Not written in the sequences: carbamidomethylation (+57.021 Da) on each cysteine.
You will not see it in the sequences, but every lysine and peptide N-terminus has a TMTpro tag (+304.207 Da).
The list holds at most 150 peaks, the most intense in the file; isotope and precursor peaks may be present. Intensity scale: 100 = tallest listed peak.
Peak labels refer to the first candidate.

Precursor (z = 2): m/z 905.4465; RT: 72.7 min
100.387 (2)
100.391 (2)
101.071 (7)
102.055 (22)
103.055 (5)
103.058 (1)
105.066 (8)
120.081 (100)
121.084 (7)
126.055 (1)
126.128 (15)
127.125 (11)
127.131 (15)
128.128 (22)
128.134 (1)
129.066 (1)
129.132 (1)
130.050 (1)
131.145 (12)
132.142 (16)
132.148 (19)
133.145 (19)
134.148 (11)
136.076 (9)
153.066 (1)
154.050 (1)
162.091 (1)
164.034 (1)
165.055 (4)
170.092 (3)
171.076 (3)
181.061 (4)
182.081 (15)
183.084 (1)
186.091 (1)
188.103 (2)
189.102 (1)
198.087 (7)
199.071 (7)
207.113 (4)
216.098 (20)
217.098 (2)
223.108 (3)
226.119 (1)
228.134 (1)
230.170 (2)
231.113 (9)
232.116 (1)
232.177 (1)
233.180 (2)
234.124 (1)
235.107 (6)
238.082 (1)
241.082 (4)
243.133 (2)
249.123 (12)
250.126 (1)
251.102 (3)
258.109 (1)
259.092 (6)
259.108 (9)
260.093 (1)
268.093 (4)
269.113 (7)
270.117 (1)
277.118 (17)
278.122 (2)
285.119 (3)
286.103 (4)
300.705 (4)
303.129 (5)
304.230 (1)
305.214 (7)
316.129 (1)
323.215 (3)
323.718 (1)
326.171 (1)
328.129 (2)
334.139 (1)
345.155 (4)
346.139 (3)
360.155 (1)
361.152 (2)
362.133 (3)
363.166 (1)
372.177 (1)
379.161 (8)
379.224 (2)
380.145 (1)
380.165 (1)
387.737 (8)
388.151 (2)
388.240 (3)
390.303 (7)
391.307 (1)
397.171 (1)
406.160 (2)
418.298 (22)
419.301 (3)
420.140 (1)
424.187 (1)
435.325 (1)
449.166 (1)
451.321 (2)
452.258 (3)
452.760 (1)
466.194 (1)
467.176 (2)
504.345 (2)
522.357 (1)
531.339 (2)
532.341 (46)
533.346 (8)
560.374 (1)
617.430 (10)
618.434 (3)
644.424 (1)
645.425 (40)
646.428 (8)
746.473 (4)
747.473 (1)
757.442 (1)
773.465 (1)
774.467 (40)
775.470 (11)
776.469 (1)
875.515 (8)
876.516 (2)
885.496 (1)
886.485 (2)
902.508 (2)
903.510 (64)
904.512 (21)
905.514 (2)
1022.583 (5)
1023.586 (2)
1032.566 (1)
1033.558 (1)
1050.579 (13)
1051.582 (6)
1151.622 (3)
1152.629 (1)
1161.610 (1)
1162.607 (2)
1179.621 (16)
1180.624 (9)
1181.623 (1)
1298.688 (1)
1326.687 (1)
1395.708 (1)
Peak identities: 101.071 is imm(Q), 102.055 is imm(E), 103.058 is imm(E) isotope, 120.081 is imm(F), 121.084 is imm(F) isotope, 126.128 is reporter, 127.125 is reporter, 127.131 is reporter, 128.128 is reporter, 128.134 is reporter, 129.132 is reporter, 131.145 is reporter, 132.142 is reporter, 132.148 is reporter, 133.145 is reporter, 134.148 is reporter, 136.076 is imm(Y), 182.081 is y1, 183.084 is y1 isotope, 188.103 is int(SQ-CO), 198.087 is int(SQ-H2O), 207.113 is int(FS-CO), 216.098 is int(SQ), 217.098 is int(FS-H2O), 228.134 is int(NI), 235.107 is int(FS), 241.082 is int(EE-H2O), 243.133 is int(IE), 249.123 is int(EF-CO), 250.126 is int(EF-CO) isotope, 251.102 is y2-H2O, 259.092 is int(EE), 259.108 is int(EF-H2O), 269.113 is y2, 270.117 is y2 isotope, 277.118 is int(EF), 278.122 is int(EF) isotope, 285.119 is int(SQS-H2O), 303.129 is int(SQS), 305.214 is cleaved tag, 345.155 is int(FSQ-H2O), 363.166 is int(FSQ), 372.177 is int(IEE), 379.161 is y3-H2O, 380.145 is y3-NH3, 380.165 is y3-H2O isotope, 388.151 is int(EEF-H2O), 390.303 is a1, 391.307 is a1 isotope, 397.171 is y3, 406.160 is int(EEF), 418.298 is b1, 419.301 is b1 isotope, 424.187 is int(FEF), 466.194 is y4-H2O, 467.176 is y4-NH3, 504.345 is a2, 532.341 is b2, 533.346 is b2 isotope, 617.430 is a3, 618.434 is a3 isotope, 645.425 is b3, 646.428 is b3 isotope, 746.473 is a4, 747.473 is a4 isotope, 757.442 is b4-NH3, 774.467 is b4, 775.470 is b4 isotope, 776.469 is b4 2nd isotope, 875.515 is a5, 876.516 is a5 isotope, 885.496 is b5-H2O, 886.485 is b5-NH3, 903.510 is b5, 904.512 is b5 isotope, 905.514 is b5 2nd isotope, 1022.583 is a6, 1023.586 is a6 isotope, 1032.566 is b6-H2O, 1050.579 is b6, 1051.582 is b6 isotope, 1151.622 is a7, 1152.629 is a7 isotope, 1161.610 is b7-H2O, 1179.621 is b7, 1180.624 is b7 isotope, 1181.623 is b7 2nd isotope, 1298.688 is a8, 1326.687 is b8, 1395.708 is b9-H2O
Best hit: LNIEEFEFSQSY
Estimated confidence: 0.99
Formula: C77[13C]7H121N15[15N]2O27 | Precursor mass error: -0.5 ppm | Source protein: Bleomycin hydrolase (BLMH, Q13867) | Location: 90-101 | Taxon: Homo sapiens | Neutral mass: 1808.878 Da | Termini: one end was not made by the enzyme | Residues whose order the peaks leave open: none

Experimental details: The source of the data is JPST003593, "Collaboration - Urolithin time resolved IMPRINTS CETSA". The sample originates from Homo sapiens. The sample: strain: HEK293; material: cells; fraction: 8. Peptides were produced with trypsin as the protease. Mass spectrometer: Q Exactive. Fragmentation method: HCD.